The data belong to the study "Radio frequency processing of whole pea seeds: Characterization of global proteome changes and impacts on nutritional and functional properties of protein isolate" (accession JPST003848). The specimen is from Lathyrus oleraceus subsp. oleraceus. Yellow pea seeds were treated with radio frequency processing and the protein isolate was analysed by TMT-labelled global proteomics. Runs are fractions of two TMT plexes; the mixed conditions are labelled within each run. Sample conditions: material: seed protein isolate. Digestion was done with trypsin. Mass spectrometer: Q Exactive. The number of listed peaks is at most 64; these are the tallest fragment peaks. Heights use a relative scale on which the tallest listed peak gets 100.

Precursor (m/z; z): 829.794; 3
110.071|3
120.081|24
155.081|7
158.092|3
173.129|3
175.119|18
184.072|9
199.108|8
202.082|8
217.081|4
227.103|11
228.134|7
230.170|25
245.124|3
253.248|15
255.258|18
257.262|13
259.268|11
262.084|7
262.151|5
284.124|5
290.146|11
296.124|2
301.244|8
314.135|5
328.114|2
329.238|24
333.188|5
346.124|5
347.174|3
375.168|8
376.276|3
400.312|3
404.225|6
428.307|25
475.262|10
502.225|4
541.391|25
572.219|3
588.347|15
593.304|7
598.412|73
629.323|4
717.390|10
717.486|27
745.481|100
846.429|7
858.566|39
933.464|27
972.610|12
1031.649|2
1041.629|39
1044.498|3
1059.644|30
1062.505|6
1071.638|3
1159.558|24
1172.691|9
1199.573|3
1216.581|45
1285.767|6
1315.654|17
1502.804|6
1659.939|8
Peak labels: y1+ = 175.119, y2+ = 262.151, y3+ = 333.188, y4+ = 404.225, y5+ = 475.262, y6+ = 588.347, y7+ = 717.390, y8+ = 846.429, y9+ = 933.464, y10+ = 1062.505, y11+ = 1159.558, y12+ = 1216.581, y13+ = 1315.654, b1+ = 329.238, b2+ = 428.307, b3+ = 541.391, b4+ = 598.412, b5+ = 745.481, b6+ = 858.566, b7+ = 972.610, b8+ = 1059.644, y1-NH3+ = 158.092, y2-NH3+ = 245.124, y10-H2O+ = 1044.498, b8-H2O+ = 1041.629, a1+ = 301.244, a2+ = 400.312, a5+ = 717.486, a8+ = 1031.649, internal-GP = 155.081, internal-NS-H2O = 184.072, internal-PE-CO = 199.108, internal-NS = 202.082, internal-ES = 217.081, internal-PE = 227.103, internal-LN = 228.134, internal-GPE = 284.124, internal-PES-H2O = 296.124, internal-PES = 314.135, internal-ESE-H2O = 328.114, internal-ESE = 346.124, internal-PESEE = 572.219, immonium F = 120.081, cleaved tag = 230.170
Putative peptide: (tmt)-VVLGFLNSLVGPESEELAAASR, probability 99%
Mods: a TMT 6/10/11-plex tag on the N-terminus
Chemical formula: C108[13C]4H184N27[15N]O35
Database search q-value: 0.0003
Order taken from the database: none